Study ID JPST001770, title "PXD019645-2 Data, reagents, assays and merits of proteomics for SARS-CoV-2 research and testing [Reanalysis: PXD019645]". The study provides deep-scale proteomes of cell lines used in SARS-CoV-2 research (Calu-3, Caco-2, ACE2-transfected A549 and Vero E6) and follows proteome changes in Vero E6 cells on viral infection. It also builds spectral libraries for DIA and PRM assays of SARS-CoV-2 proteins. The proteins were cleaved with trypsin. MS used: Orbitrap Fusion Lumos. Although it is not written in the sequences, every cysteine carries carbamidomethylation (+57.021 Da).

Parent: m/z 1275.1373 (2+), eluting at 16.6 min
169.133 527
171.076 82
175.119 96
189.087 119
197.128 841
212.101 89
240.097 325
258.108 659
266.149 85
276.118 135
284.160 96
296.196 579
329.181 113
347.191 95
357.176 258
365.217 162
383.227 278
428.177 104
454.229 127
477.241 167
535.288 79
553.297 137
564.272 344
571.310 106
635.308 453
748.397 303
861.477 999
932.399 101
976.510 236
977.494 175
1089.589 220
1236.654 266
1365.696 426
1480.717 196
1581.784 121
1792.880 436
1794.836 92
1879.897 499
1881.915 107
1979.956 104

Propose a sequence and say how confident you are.
* TSSVPVVSPNTDEFLDLLASSQSR	very high

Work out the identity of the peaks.
169.133 VP-CO internal, 171.076 b2-H2O, 175.119 y1, 189.087 b2, 197.128 VP internal, 212.101 PN internal, 258.108 b3-H2O, 266.149 SVP-H2O internal, 276.118 b3, 284.160 SVP internal, 296.196 VPV internal, 357.176 b4-H2O, 383.227 SVPV internal, 428.177 PNTD internal, 454.229 b5-H2O, 477.241 y4, 553.297 b6-H2O, 564.272 y5, 571.310 b6, 635.308 y6, 748.397 y7, 861.477 y8, 976.510 y9, 1089.589 y10, 1236.654 y11, 1365.696 y12, 1480.717 y13, 1581.784 y14, 1792.880 y16, 1879.897 y17

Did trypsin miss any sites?
Missed sites: 0.

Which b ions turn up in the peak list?
b2, b3 and b6.

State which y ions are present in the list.
y1, y4, y5, y6, y7, y8, y9, y10, y11, y12, y13, y14, y16 and y17.

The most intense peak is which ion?
For m/z 861.477, the assignment is y8: the last 8 residues (LLASSQSR), charge 1+.